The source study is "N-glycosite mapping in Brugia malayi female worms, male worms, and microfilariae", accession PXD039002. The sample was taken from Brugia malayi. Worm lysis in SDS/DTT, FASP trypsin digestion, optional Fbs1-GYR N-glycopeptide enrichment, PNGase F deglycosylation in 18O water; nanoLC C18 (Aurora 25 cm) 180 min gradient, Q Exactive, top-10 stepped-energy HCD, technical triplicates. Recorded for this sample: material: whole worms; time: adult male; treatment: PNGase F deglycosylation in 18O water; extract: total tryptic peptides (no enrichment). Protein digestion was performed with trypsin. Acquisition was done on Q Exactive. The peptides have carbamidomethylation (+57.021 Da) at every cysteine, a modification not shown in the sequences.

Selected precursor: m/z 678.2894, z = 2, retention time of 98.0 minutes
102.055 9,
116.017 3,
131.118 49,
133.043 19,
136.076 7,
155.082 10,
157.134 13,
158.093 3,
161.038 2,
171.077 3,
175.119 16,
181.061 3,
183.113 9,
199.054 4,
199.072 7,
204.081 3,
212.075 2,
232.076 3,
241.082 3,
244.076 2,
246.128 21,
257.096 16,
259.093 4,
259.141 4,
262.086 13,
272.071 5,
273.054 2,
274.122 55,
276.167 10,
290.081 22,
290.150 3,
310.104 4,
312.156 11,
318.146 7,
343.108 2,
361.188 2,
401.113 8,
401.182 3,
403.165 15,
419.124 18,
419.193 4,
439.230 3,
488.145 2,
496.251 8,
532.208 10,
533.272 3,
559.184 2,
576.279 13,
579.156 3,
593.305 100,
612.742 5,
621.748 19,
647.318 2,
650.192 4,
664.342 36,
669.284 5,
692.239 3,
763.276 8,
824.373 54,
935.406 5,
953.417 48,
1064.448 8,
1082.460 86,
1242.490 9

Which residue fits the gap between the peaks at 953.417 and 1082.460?
The residue matching the gap of 129.043 is glutamate (E), residue mass 129.043.

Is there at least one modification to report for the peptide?
No modification to report.

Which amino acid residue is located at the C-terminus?
R (arginine).

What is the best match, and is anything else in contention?
LCEECAPGYTR
How sure: 99%

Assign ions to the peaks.
| m/z | ion |
|---|---|
| 102.055 | Imm-E |
| 133.043 | Imm-C(cam) |
| 136.076 | Imm-Y |
| 155.082 | int PG |
| 158.093 | y(1)-NH3+ |
| 175.119 | y(1)+ |
| 204.081 | int CA-CO |
| 232.076 | int CA |
| 241.082 | int EE-H2O |
| 246.128 | a(2)+ |
| 259.093 | int EE |
| 259.141 | y(2)-NH3+ |
| 262.086 | int CE-CO |
| 272.071 | int CE-H2O |
| 274.122 | b(2)+ |
| 276.167 | y(2)+ |
| 290.081 | int CE |
| 318.146 | int PGY |
| 401.113 | int CEE-H2O |
| 403.165 | b(3)+ |
| 419.124 | int CEE |
| 419.193 | int PGYT |
| 439.230 | y(3)+ |
| 496.251 | y(4)+ |
| 532.208 | b(4)+ |
| 576.279 | y(5)-NH3+ |
| 579.156 | int CEEC |
| 593.305 | y(5)+ |
| 612.742 | y(10)-H2O++ |
| 621.748 | y(10)++ |
| 647.318 | y(6)-NH3+ |
| 664.342 | y(6)+ |
| 669.284 | p-H2O++ |
| 692.239 | b(5)+ |
| 763.276 | b(6)+ |
| 824.373 | y(7)+ |
| 935.406 | y(8)-H2O+ |
| 953.417 | y(8)+ |
| 1064.448 | y(9)-H2O+ |
| 1082.460 | y(9)+ |
| 1242.490 | y(10)+ |

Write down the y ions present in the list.
y1, y2, y3, y4, y5, y6, y7, y8, y9 and y10.

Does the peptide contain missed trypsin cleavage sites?
The peptide contains none.